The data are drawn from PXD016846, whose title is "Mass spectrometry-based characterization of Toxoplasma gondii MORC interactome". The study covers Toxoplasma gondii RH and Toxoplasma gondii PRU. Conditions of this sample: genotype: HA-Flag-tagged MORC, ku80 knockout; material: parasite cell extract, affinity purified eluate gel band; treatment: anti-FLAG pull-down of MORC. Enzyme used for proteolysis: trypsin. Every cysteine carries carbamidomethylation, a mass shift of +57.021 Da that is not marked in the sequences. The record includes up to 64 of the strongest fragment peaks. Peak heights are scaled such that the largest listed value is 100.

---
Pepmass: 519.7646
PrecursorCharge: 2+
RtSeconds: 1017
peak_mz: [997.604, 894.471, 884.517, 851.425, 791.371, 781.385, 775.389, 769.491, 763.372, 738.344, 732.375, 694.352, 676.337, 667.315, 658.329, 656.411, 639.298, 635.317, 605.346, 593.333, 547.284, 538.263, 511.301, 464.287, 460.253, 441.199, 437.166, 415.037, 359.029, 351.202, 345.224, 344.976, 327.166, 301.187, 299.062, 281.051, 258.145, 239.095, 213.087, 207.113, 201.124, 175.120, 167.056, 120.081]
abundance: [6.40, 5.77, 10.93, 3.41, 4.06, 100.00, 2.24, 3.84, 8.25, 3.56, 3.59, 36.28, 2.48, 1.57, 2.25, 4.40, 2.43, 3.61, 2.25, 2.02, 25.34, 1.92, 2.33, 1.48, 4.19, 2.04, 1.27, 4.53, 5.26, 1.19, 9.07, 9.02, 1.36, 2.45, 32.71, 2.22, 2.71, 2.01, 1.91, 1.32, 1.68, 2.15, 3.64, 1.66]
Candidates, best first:
1) SGLSFSDVAR (confidence 99%)
Chemical formula: C44H71N13O16; Calculated monoisotopic mass: 1037.5142 Da; Precursor mass error: +0.5 ppm; Matched intensity: 61%; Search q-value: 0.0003; Observed mass: 1037.515 Da; Order not fixed by the main ion series: S1-G2, V8-A9
Ion assignments:
y1	175.120
y3	345.224
y4	460.253
y5	547.284
y6	694.352
y7	781.385
y8	894.471
b3	258.145
y6-H2O	676.337
y7-H2O	763.372
b4-H2O	327.166
LS internal	201.124
SFSD internal	437.166
immonium F	120.081